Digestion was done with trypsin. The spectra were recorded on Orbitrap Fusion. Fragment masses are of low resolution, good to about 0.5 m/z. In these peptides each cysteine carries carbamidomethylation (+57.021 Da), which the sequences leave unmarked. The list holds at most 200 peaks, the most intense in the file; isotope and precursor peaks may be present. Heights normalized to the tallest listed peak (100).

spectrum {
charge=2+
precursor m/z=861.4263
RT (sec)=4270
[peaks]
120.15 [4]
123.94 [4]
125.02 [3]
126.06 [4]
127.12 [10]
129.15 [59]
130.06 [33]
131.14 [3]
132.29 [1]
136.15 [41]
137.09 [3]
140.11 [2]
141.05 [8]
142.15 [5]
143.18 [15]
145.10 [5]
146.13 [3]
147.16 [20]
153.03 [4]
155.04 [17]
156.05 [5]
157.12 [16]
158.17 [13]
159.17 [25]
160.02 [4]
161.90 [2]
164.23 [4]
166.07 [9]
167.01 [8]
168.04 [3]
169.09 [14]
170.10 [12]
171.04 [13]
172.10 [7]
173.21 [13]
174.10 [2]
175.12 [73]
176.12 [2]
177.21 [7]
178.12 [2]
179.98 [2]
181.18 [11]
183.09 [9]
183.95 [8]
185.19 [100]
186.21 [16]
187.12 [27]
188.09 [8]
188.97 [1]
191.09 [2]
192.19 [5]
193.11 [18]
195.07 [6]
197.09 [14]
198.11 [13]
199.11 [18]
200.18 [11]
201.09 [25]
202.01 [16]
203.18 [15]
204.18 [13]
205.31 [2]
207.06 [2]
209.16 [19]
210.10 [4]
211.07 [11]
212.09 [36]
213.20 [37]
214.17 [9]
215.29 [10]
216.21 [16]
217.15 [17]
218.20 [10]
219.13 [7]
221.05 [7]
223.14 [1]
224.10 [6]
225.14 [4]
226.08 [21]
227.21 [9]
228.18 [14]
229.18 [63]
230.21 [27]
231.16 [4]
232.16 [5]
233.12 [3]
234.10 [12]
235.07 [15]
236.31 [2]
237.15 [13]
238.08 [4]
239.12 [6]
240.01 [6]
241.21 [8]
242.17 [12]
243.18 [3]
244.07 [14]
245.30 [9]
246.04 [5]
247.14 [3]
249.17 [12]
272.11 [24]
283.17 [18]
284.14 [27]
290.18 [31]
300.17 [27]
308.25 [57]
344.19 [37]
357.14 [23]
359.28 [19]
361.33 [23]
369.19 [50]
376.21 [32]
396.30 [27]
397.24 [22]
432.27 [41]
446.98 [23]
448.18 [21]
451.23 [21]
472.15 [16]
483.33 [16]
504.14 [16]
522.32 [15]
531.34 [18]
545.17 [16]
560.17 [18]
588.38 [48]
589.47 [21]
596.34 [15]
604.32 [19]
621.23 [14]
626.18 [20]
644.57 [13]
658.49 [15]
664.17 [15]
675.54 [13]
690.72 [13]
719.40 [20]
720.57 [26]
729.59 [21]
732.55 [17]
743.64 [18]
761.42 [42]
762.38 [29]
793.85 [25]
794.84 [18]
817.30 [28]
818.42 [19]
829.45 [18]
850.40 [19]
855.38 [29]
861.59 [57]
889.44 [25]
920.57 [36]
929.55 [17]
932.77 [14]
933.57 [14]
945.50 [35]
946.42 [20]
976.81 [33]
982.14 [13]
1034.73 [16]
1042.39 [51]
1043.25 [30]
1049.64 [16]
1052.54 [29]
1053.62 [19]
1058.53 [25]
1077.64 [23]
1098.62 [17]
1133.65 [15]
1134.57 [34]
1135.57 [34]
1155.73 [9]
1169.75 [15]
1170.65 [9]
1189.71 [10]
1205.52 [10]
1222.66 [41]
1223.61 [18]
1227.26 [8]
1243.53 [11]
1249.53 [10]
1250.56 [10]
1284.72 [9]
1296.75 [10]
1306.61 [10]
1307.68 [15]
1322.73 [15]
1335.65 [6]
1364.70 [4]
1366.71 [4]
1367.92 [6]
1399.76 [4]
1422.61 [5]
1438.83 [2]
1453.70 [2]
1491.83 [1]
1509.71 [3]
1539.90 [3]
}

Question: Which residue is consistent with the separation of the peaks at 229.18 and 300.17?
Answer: Taking the difference yields 70.99, in agreement with alanine (A), residue mass 71.04.

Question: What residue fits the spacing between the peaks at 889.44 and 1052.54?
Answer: The residue mass of tyrosine (Y) is 163.06, which matches the gap of 163.10.

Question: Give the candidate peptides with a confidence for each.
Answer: NNASIGIYAVDLDSNR 99%

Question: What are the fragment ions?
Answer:
| m/z | ion |
|---|---|
| 136.15 | imm Y |
| 157.12 | y1-H2O |
| 175.12 | y1 |
| 201.09 | a2 |
| 211.07 | b2-H2O |
| 212.09 | b2-NH3 |
| 229.18 | b2 |
| 272.11 | a3 or y2-NH3 |
| 283.17 | b3-NH3 |
| 300.17 | b3 |
| 359.28 | a4 or y3-NH3 |
| 369.19 | b4-H2O |
| 376.21 | y3 |
| 483.33 | b5-NH3 |
| 604.32 | y5 |
| 719.40 | y6 |
| 889.44 | y8 |
| 1052.54 | y9 |
| 1053.62 | y9+i |
| 1222.66 | y11 |
| 1223.61 | y11+i |
| 1335.65 | y12 |
| 1422.61 | y13 |